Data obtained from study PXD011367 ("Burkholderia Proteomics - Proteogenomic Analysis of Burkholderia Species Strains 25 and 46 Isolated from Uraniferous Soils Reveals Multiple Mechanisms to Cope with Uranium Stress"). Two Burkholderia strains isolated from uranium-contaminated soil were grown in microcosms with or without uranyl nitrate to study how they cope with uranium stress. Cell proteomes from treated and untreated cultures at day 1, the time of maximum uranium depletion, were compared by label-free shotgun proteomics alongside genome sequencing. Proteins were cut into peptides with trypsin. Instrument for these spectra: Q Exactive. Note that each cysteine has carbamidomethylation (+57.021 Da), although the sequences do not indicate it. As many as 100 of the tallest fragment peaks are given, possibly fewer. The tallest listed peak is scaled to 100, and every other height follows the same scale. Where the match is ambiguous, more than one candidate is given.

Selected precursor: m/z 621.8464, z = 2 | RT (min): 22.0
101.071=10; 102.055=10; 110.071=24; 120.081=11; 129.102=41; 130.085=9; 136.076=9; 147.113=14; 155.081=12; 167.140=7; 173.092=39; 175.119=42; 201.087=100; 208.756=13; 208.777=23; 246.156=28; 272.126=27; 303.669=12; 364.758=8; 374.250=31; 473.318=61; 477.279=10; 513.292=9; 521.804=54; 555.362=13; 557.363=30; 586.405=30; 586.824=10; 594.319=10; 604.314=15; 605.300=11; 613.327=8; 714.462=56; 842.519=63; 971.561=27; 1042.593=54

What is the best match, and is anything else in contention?
- AEAEQQIVKAR (confidence 99%)

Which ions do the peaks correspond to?
b2 = 201.087; y7 = 842.519; y4 = 473.318; y6 = 714.462; y9 = 1042.593; y9^2 = 521.804; y1 = 175.119; a2 = 173.092; y3 = 374.250; y5 = 586.405; y2 = 246.156; y8 = 971.561; b3 = 272.126; y8-H2O^2 = 477.279; imm(Q) = 101.071; imm(E) = 102.055; y9-NH3^2 = 513.292; precursor-NH3^2 = 613.327